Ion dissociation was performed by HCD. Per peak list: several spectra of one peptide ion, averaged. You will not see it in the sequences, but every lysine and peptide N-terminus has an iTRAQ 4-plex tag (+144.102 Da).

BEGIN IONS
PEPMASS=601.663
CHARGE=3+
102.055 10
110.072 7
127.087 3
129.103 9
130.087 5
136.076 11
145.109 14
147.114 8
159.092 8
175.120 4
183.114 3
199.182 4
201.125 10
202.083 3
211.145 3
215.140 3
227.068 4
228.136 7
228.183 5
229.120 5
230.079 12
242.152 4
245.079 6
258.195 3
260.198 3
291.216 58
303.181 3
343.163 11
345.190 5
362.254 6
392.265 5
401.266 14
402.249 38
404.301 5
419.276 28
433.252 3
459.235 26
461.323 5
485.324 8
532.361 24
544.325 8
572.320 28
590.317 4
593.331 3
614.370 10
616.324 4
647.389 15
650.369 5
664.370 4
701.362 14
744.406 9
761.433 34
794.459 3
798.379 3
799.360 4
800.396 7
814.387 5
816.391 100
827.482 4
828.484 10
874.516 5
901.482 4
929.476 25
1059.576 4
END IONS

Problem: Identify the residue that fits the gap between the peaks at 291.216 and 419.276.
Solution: The separation is 128.060, consistent with glutamine (Q) at residue mass 128.059.

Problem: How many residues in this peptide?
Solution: Its length is 13 residues.

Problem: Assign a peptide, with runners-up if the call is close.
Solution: AENLEDLINDIQK (confidence 99%)

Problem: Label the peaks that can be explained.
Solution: 102.055 -> imm. E; 145.109 -> cleaved tag; 201.125 -> int(DL-CO); 202.083 -> int(ND-CO); 227.068 -> int(ED-H2O); 228.136 -> int(NL); 229.120 -> int(DL); 230.079 -> int(ND); 242.152 -> int(IQ); 245.079 -> int(ED); 291.216 -> y1; 343.163 -> int(IND); 345.190 -> b2; 401.266 -> y2-H2O; 402.249 -> y2-NH3; 419.276 -> y2; 459.235 -> b3; 532.361 -> y3; 544.325 -> a4; 572.320 -> b4; 647.389 -> y4; 664.370 -> y10-NH3 2+; 701.362 -> b5; 744.406 -> y5-NH3; 761.433 -> y5; 798.379 -> b6-H2O; 799.360 -> b6-NH3; 816.391 -> b6; 874.516 -> y6; 901.482 -> a7; 929.476 -> b7

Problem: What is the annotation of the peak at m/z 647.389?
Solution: At m/z 647.389 the ion is y4, which denotes the last 4 residues (DIQK), charge 1+.